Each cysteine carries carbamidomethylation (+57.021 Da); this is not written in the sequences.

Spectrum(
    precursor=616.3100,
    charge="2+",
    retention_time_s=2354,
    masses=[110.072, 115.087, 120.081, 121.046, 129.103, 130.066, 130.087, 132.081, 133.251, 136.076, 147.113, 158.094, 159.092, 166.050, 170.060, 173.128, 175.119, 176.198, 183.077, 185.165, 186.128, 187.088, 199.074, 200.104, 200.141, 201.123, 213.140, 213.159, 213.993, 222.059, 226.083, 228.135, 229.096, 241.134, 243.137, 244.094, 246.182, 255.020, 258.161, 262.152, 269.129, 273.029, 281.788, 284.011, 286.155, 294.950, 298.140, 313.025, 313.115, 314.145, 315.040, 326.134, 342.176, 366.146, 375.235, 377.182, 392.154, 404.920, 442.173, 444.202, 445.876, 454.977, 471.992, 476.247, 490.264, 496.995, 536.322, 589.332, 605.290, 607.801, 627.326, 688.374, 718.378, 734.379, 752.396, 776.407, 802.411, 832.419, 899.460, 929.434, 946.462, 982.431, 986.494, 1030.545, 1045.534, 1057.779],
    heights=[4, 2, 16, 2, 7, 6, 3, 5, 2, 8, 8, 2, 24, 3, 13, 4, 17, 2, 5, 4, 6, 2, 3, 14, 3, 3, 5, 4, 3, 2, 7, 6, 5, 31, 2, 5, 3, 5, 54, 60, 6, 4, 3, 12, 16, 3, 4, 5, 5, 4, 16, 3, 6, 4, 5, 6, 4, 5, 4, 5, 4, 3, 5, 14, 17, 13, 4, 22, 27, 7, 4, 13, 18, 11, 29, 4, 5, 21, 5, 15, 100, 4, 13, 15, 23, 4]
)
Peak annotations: 175.12 (y1 +R); 262.15 (y2 +S); 377.18 (y3 +D); 476.25 (y4 +V); 605.29 (y5 +E); 718.38 (y6 +L); 832.42 (y7 +N); 946.46 (y8 +N); 1045.53 (y9 +V); 286.16 (b2 +WV); 627.33 (b5 +NNL); 158.09 (y1-NH3); 929.43 (y8-NH3); 258.16 (a2); 607.80 (prec-NH3 2+); 200.14 (int. NL-CO); 228.14 (int. NL); 229.10 (int. NN); 342.18 (int. NNL); 159.09 (immonium W)
Rank 1: WVNNLEVDSR (very high)
Chemical formula: C53H82N16O18
Calculated mass: 1230.5993 Da
Mass error: +5.0 ppm
Intensity explained: 49%
Bond coverage: 9 of 9
Source protein: UDP-glucose:glycoprotein glucosyltransferase 1 (UGGT1, Q9NYU2)
Residues: 460-469
Organism: Homo sapiens
Observed mass: 1230.605 Da

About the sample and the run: Organism(s): Homo sapiens. Fragmentation method: HCD.